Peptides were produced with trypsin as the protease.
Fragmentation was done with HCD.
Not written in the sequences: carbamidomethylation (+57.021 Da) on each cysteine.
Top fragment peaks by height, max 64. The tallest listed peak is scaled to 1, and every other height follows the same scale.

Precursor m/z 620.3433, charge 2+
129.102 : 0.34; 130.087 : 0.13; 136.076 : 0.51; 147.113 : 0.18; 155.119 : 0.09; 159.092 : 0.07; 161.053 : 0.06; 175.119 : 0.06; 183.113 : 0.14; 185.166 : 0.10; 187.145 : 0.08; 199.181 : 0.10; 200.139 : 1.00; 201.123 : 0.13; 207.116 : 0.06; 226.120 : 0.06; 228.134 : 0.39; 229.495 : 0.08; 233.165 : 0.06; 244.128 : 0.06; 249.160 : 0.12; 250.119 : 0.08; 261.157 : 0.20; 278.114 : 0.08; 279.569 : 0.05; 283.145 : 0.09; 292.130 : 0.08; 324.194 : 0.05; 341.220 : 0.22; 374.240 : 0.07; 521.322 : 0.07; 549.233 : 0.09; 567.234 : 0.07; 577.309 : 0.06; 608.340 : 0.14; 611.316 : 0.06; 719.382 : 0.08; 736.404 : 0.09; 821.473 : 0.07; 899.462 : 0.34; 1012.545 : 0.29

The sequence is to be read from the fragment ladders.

For precursor m/z 620.3433 and charge 2+: neutral mass 1238.672 Da.

The y series is read from the C-terminus and starts from water plus a proton (19.018):
y1 147.113: +128.095 = K
y2 261.157: +114.044 = N
y3 374.240: +113.083 = L/I
y5 608.340: +234.100 = a gap (could be A + Y, or F + S, or H + P, in either order)
y6 736.404: +128.064 = Q
y7 899.462: +163.058 = Y
y8 1012.545: +113.083 = L/I
MH+ - last y ion: 227.13 = a gap (could be A + R, or L/I + N, or Q + V, in either order)

b ladder, read from the N-terminal end, beginning with a proton (1.007):
b2 228.134: +227.127 = a gap (could be A + R, or L/I + N, or Q + V, in either order)
b3 341.220: +113.086 = L/I
b(n) 719.382: +378.162 = a gap that this step does not resolve

Given the precursor mass, the b ion at 719.382 and the y ion at 608.340 break bonds that are 87.04 apart: S
Given the precursor mass, the b ion at 719.382 and the y ion at 374.240 break bonds that are 147.06 apart: F

Reading, N- to C-terminus: [227.127 Da]LYQSFLNK (unresolved stretches are given as masses). L is written for L/I.

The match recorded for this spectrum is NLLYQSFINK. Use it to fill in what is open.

NL accounts for the 227.127 gap (calc. 227.127).
Calculated mass 1238.666 Da; observed 1238.672 Da.

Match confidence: confident, 99%
Fragment matches:
mz,ion
129.10,y(1)-H2O
130.09,y(1)-NH3
136.08,immonium Y
147.11,y(1)
200.14,a(2)
228.13,b(2)
244.13,y(2)-NH3
261.16,y(2)
292.13,YQ internal
324.19,b(3)-NH3
341.22,b(3)
374.24,y(3)
608.34,y(5)
719.38,b(6)
736.40,y(6)
899.46,y(7)
1012.55,y(8)